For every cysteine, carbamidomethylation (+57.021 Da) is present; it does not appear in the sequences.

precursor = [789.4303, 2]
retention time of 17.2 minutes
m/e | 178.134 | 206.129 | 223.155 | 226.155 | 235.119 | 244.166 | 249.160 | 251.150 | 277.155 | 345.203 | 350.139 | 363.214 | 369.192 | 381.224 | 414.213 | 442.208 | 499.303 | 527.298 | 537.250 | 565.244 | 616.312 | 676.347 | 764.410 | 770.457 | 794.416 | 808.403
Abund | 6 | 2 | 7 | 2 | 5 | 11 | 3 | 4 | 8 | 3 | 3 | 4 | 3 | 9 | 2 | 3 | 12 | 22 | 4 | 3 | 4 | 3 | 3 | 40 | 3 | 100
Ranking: no peptide assigned
Neutral mass: 1576.846 Da

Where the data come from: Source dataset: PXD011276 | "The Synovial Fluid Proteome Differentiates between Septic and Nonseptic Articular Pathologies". Organism(s): Equus caballus. Conditions of this sample: material: synovial fluid; health: osteochondrosis; extract: ProteoMiner low-abundance protein enrichment, on-bead tryptic digest. The protein sample was treated with trypsin for digestion. Instrument of acquisition: Q Exactive.